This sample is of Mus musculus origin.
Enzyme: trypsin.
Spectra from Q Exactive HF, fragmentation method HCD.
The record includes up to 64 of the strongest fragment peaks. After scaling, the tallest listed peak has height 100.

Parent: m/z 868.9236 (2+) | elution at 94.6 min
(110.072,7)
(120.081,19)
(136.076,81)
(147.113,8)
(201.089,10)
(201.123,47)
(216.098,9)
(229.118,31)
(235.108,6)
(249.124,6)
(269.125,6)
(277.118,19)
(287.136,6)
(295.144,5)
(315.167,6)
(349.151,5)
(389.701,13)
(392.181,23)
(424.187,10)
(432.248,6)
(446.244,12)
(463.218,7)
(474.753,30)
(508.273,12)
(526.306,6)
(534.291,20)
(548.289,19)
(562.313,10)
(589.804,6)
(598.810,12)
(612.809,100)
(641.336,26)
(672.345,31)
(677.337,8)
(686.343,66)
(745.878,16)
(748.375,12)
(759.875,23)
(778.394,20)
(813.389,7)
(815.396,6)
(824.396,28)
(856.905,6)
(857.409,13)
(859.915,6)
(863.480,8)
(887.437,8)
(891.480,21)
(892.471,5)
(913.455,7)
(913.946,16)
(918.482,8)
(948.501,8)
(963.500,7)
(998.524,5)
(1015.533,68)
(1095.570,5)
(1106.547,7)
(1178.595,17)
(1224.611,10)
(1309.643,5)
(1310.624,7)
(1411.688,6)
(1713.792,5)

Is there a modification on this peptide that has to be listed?
No.

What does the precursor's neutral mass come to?
M = (m/z − 1.00728) × 2 = 1735.833 Da.

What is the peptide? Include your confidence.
{"GRQLADHLGFEFFEA": 0.99}

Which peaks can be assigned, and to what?
- 110.072: Imm-H
- 120.081: Imm-F
- 201.089: y2-H2O+
- 249.124: internal-FE-CO
- 277.118: internal-FE
- 295.144: internal-FF
- 389.701: b7++
- 424.187: internal-FEF
- 446.244: b8++
- 474.753: b9++
- 526.306: b5+
- 548.289: b10++
- 612.809: b11++
- 641.336: b6+
- 677.337: b12-H2O++
- 686.343: b12++
- 759.875: b13++
- 778.394: b7+
- 815.396: b14-H2O++
- 824.396: b14++
- 859.915: precursor-H2O++
- 863.480: a8+
- 891.480: b8+
- 948.501: b9+
- 1095.570: b10+
- 1224.611: b11+

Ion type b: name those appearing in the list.
b5, b6, b7, b8, b9, b10, b11, b12, b13 and b14.

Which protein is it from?
Ras-related protein Rab-3A (Rab3a, P63011), residues 150 to 164.

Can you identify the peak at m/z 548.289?
The ion b10++ accounts for m/z 548.289: the first 10 residues (GRQLADHLGF), charge 2+.